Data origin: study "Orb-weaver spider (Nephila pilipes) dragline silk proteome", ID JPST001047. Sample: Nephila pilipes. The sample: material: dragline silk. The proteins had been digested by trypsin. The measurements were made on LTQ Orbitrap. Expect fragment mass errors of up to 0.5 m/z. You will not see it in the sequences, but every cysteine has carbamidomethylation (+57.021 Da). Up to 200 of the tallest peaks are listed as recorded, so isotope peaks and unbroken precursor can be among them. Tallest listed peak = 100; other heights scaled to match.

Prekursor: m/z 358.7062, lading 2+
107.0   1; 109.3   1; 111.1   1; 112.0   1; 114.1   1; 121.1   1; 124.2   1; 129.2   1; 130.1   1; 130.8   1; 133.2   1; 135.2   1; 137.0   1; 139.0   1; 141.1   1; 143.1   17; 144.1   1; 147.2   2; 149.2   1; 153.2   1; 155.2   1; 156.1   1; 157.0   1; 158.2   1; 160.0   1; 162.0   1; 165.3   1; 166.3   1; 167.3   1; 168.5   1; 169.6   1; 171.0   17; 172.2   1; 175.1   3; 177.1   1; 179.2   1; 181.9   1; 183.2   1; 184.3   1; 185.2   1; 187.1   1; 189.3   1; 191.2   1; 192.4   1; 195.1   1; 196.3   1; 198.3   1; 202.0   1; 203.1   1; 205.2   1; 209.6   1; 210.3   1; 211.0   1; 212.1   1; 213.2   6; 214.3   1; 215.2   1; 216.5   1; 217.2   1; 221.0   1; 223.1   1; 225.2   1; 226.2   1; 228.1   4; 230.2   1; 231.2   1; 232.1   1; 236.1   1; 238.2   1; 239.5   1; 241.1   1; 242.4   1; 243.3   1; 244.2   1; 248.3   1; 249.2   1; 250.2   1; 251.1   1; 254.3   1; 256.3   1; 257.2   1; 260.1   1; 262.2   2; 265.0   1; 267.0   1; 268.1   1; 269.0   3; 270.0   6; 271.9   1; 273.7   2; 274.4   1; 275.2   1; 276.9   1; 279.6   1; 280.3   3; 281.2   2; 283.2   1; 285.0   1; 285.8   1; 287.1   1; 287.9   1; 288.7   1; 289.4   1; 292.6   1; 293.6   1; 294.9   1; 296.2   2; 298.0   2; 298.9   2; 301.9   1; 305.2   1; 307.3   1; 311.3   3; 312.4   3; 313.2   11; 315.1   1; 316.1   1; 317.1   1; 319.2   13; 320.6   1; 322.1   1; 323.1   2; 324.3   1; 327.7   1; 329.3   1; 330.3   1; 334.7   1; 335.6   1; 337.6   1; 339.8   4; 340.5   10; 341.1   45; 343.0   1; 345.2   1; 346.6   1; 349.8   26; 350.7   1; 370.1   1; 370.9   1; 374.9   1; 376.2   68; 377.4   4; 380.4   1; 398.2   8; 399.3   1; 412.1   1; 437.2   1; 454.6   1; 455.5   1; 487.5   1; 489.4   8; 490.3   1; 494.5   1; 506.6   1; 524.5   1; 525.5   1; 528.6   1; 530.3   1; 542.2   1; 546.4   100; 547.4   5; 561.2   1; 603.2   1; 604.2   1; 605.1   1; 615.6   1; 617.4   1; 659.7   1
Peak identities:
| m/z | ion |
|---|---|
| 546.4 | y(6)+ |
| 376.2 | y(4)+ |
| 341.1 | b(4)+ |
| 349.8 | prec-H2O++ |
| 171.0 | b(2)+ |
| 143.1 | a(2)+ |
| 319.2 | y(3)+ |
| 313.2 | a(4)+ |
| 398.2 | b(5)+ |
| 489.4 | y(5)+ |
| 547.4 | y(6)+ isotope |
| 228.1 | b(3)+ |
| 377.4 | y(4)+ isotope |
| 175.1 | y(1)+ |
| 323.1 | b(4)-H2O+ |
| 273.7 | y(6)++ |
| 399.3 | b(5)+ isotope |
| 490.3 | y(5)+ isotope |
Proposed peptide: GIGLGGSR
Conf.: 99%
Alternative assignments: n/a
Chemical formula: C29H53N11O10; Calculated monoisotopic mass: 715.3977 Da; Explained intensity: 77%; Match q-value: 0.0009; Taxon: Nephila pilipes; Observed mass: 715.398 Da; Order taken from the database: G1-I2, G6-S7